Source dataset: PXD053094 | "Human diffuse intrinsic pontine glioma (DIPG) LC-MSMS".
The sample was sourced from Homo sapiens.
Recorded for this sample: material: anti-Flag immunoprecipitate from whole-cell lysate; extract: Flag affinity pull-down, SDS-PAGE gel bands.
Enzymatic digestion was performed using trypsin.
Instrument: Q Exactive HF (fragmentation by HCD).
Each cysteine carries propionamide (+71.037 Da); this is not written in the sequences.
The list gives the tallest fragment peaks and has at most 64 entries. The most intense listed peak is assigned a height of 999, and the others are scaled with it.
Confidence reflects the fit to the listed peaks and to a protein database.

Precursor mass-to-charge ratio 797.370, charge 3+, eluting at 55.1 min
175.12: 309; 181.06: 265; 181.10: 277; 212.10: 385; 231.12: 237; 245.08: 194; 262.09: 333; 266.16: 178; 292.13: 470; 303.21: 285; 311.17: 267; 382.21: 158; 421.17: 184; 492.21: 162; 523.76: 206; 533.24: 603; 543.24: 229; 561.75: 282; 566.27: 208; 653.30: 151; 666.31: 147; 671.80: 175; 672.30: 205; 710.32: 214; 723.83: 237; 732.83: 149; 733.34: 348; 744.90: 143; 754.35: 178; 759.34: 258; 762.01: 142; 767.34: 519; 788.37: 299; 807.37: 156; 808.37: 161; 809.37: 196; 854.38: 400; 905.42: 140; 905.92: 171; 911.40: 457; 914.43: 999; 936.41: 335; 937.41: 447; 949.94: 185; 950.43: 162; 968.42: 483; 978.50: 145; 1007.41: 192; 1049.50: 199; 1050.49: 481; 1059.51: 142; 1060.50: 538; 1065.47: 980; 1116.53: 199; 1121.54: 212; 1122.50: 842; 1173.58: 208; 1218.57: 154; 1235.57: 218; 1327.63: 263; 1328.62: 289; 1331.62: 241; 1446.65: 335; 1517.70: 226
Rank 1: YQEAAPNVAN(deam)NTGPHAASCFGAK (prob. 0.95)
Mods: deamidation on N10
Formula: C102H152N30O35S
Intensity explained: 31%
Bond coverage: 11 of 22
Protein: Catenin delta-1 (CTNND1, O60716)
Location: 600-622
Neutral mass: 2389.088 Da
Residues whose order the peaks leave open: Y1-Q2, P6-V8, N11-T12, P14-A16, A17-A22
Fragment matches: 914.43 is y18++; 1122.50 is b22++; 292.13 is b2; 1446.65 is y14; 311.17 is internal-PNV; 759.34 is y15++; 1331.62 is y13; 723.83 is y14++; 1517.70 is y15; 1116.53 is y11; 949.94 is y19++; 421.17 is b3; 754.35 is y7; 905.92 is y18-NH3++; 492.21 is b4; 808.37 is y8-NH3; 382.21 is internal-APNV; 666.31 is y13++; 1059.51 is y10; 905.42 is y18-H2O++